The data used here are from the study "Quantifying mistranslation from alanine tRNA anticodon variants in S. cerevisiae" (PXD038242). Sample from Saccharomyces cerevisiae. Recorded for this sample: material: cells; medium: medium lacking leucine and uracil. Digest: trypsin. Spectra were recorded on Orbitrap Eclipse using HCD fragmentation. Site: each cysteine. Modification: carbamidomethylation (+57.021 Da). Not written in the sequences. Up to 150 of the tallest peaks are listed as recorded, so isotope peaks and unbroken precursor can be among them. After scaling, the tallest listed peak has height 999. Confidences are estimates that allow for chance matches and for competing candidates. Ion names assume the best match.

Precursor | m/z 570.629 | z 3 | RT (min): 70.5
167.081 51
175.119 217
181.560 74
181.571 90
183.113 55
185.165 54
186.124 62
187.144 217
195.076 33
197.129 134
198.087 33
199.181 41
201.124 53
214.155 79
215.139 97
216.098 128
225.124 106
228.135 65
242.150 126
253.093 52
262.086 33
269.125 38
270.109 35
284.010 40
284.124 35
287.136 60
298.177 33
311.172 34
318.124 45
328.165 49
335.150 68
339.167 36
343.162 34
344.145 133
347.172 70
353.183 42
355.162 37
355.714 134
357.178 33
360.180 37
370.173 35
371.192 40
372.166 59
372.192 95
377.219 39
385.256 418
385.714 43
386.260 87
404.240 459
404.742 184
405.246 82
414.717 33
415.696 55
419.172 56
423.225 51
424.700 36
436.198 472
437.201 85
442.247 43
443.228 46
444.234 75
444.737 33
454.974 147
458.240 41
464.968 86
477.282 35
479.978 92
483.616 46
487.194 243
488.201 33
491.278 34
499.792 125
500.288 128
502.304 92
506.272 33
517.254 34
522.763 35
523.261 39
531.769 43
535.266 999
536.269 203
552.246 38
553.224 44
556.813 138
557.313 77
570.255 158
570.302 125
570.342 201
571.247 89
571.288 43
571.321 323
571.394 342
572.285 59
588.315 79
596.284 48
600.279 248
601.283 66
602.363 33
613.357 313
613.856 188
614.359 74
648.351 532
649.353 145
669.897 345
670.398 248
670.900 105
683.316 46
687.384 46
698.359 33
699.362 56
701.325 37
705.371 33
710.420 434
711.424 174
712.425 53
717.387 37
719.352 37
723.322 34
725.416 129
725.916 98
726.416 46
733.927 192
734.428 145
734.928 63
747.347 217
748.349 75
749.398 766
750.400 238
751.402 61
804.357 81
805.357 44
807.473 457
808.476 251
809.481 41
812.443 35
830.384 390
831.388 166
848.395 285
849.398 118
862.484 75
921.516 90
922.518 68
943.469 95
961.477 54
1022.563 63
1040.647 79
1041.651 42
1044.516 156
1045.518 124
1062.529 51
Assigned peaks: 175.119 y1; 335.150 y2; 436.198 y3; 535.266 y4; 648.351 y5; 749.398 y6; 862.484 y7; 372.166 b3; 487.194 b4; 600.279 b5; 747.347 b6; 848.395 b7; 424.700 b7²⁺; 961.477 b8; 1062.529 b9; 531.769 b9²⁺; 588.315 b10²⁺; 318.124 y2-NH3; 419.172 y3-NH3; 517.254 y4-H2O; 830.384 b7-H2O; 415.696 b7-H2O²⁺; 943.469 b8-H2O; 1044.516 b9-H2O; 522.763 b9-H2O²⁺; 572.285 a5; 719.352 a6; 183.113 internal VT-H2O; 187.144 internal TI-CO; 197.129 internal TI-H2O; 201.124 internal VT; 215.139 internal TI; 253.093 internal HD; 262.086 internal TC; 437.201 y3 13C; 488.201 b4 13C; 523.261 b9-H2O²⁺ 13C; 536.269 y4 13C; 601.283 b5 13C; 649.353 y5 13C; 748.349 b6 13C; 750.400 y6 13C; 751.402 y6 13C2; 831.388 b7-H2O 13C; 849.398 b7 13C; 1045.518 b9-H2O 13C
Putative peptide: AYHDIFTITLVTCR
Match confidence: very high, 99%
Runners-up: none close
Modifications: only the fixed ones
Elemental formula: C77H120N20O22S
Calculated mass: 1708.8607 Da
Matched intensity: 42%
Cleavages seen: 11 of 13
Observed mass: 1708.865 Da
Residues whose order the peaks leave open: A1-H3
Likely also present: QLFAQVTNPPIDPIR/3 at m/z 570.32, with 242.150 b2; 385.256 y3; 687.384 b6; 710.420 y6; 807.473 y7; 921.516 y8; 1022.563 y9